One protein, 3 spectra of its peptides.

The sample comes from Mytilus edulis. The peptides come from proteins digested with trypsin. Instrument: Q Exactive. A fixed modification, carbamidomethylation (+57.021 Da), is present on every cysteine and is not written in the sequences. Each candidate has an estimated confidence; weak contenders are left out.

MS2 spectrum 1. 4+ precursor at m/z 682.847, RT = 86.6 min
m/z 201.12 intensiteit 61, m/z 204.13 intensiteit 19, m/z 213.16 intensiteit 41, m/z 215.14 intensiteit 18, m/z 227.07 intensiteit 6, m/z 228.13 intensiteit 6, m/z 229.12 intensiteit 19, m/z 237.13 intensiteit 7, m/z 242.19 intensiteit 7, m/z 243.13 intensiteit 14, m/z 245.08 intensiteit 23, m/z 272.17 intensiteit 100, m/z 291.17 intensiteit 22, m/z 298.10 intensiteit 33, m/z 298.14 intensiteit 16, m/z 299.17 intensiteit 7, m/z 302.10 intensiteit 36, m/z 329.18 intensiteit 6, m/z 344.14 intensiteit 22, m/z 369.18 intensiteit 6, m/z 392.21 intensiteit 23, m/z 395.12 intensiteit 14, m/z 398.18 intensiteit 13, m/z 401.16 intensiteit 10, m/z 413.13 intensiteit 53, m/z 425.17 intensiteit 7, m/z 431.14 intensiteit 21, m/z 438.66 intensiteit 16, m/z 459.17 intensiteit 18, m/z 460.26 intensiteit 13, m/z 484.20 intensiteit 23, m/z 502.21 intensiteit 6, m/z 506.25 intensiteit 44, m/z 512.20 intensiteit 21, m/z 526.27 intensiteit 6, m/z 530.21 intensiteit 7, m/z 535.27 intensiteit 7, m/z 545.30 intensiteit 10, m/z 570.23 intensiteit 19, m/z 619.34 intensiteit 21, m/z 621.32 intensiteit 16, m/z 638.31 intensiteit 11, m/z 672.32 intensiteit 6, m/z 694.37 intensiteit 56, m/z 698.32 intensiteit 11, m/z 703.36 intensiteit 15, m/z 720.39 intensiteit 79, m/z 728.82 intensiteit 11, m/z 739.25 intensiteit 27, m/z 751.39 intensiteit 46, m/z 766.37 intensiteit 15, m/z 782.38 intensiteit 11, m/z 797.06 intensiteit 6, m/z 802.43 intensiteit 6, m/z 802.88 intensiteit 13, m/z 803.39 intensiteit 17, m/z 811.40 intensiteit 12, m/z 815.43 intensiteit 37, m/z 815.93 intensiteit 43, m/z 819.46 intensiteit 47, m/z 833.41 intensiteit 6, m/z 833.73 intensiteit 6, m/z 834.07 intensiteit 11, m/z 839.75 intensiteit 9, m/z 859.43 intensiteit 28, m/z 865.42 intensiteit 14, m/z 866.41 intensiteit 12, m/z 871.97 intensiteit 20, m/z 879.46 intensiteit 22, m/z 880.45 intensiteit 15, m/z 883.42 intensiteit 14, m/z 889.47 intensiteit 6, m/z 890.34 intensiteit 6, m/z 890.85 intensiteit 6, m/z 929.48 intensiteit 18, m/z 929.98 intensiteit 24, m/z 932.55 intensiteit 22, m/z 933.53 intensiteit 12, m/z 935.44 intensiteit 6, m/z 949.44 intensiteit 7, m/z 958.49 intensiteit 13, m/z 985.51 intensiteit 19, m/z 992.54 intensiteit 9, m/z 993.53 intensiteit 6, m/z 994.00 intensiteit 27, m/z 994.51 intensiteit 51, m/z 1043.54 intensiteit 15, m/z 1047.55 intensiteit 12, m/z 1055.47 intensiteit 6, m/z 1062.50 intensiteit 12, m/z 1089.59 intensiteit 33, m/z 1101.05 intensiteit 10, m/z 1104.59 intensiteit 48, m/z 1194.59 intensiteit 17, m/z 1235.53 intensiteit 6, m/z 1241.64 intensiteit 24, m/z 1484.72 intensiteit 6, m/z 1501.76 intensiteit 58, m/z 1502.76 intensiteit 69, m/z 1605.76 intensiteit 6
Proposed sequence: VIEGEDVEDIKPYHGDIVTINTSGK - 99%
What each peak is:
y2 204.13
b2 213.16
y3 291.17
int GED 302.10
int TIN 329.18
int EDV 344.14
y4 392.21
int PYH 398.18
int GEDV 401.16
int EGED 431.14
int DVED 459.17
y5 506.25
int KPYH 526.27
int PYHGD 570.23
y6 619.34
y12(2+) 621.32
y7-NH3 703.36
y7 720.39
y14(2+) 751.39
y8-NH3 802.43
y15(2+) 815.43
y15(2+)+i 815.93
y8 819.46
y16(2+) 871.97
y17(2+) 929.48
y17(2+)+i 929.98
y9 932.55
y18-NH3(2+) 985.51
y18(2+) 994.00
y18(2+)+i 994.51
y19(2+) 1043.54
y10 1047.55
y20(2+) 1101.05
y11 1104.59
y12 1241.64
y14-NH3 1484.72
y14 1501.76
y14+i 1502.76

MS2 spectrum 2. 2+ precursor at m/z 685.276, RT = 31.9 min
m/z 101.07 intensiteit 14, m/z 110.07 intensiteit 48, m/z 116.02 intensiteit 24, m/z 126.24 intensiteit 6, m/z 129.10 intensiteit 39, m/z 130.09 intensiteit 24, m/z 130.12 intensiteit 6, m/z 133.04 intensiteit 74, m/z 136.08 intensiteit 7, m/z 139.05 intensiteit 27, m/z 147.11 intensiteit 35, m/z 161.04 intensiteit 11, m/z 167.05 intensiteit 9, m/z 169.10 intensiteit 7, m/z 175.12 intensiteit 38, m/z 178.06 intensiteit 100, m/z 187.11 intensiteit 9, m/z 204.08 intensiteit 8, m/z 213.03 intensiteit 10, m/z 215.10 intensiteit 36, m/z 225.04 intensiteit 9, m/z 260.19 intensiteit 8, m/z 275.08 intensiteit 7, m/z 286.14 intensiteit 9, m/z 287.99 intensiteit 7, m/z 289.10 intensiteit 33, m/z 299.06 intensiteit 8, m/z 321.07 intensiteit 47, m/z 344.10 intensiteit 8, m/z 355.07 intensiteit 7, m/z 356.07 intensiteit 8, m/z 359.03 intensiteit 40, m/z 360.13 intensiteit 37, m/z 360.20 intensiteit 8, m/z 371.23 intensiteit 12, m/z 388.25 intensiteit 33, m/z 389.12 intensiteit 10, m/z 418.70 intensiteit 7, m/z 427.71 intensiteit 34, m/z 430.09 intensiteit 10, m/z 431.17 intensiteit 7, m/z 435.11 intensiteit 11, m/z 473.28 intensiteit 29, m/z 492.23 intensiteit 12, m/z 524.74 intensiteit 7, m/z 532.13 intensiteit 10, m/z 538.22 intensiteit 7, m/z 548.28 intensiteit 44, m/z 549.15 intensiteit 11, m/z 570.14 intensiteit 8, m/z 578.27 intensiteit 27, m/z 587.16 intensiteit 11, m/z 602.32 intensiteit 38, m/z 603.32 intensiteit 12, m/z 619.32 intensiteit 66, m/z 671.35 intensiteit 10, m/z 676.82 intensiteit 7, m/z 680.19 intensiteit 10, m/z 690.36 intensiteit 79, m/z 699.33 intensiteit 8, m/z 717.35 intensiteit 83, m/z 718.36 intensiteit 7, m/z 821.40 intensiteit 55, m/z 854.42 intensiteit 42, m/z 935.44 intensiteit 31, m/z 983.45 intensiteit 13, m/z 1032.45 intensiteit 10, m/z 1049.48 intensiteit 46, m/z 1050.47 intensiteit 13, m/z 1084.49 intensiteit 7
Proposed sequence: CCNNMAACQLK - 99%
What each peak is:
Q immonium 101.07
y1-H2O 129.10
y1-NH3 130.09
a1 133.04
y1 147.11
y2 260.19
b2 321.07
int NNM 360.13
y3-NH3 371.23
y3 388.25
int CNN 389.12
b3 435.11
b4-NH3 532.13
y4 548.28
b4 549.15
y5 619.32
b5 680.19
y6 690.36
y7 821.40
y8 935.44
y9-NH3 1032.45
y9 1049.48

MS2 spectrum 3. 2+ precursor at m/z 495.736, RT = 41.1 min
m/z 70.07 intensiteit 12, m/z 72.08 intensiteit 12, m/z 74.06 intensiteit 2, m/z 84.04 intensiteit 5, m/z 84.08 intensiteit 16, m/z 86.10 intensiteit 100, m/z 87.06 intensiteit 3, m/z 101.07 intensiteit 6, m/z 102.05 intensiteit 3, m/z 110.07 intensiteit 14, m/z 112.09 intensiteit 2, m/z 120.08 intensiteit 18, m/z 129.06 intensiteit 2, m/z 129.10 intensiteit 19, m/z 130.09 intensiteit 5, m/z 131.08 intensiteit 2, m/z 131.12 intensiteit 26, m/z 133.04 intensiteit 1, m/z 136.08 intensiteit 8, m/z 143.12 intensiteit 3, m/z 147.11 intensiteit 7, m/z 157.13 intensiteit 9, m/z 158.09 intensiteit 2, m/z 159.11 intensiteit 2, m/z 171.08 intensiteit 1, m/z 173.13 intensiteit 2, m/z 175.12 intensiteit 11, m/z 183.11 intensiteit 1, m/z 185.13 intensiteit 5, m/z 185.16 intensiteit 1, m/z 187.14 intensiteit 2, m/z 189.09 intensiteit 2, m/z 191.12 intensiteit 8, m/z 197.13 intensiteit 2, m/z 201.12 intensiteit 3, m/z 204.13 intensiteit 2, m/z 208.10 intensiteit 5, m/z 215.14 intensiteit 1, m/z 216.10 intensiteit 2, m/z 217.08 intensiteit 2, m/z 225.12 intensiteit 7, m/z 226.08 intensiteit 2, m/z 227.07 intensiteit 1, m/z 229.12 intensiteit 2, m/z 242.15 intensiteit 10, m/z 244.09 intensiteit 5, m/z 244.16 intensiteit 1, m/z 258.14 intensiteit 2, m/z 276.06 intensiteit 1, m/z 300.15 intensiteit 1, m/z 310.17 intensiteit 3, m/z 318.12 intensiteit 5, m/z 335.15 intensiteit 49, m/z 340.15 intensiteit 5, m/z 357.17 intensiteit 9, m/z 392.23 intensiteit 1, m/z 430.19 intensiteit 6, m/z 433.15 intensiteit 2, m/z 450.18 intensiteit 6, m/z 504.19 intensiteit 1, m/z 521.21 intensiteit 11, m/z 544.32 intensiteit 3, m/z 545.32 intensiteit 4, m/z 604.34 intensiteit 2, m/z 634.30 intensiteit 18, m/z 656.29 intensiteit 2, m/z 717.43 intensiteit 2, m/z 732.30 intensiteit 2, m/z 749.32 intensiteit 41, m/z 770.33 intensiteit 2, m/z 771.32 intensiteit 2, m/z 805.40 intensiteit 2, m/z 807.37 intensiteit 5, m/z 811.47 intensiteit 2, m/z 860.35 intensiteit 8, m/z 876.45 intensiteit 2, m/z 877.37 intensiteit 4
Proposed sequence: LQDLADCR - 99%
What each peak is:
Q-NH3 immonium 84.04
L/I immonium 86.10
Q immonium 101.07
R-NH3 immonium 112.09
C(cam) immonium 133.04
int LA-CO 157.13
y1-NH3 158.09
y1 175.12
int LA 185.13
int DL-CO 201.12
int QD-CO 216.10
b2-NH3 225.12
int DL 229.12
b2 242.15
int QD 244.09
int DC 276.06
int DLA 300.15
y2-NH3 318.12
y2 335.15
b3-NH3 340.15
b3 357.17
y7-H2O(2+) 430.19
y3-NH3 433.15
y3 450.18
y4-NH3 504.19
y4 521.21
y5 634.30
y6 749.32
y7-NH3 860.35
y7 877.37

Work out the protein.
peptidylprolyl isomerase (MEDL_14787, A0A8S3QSY8).

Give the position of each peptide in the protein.
VIEGEDVEDIKPYHGDIVTINTSGK (252-276), LQDLADCR (409-416), CCNNMAACQLK (419-429).

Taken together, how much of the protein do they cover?
In residues: 44 of 559, or 8%.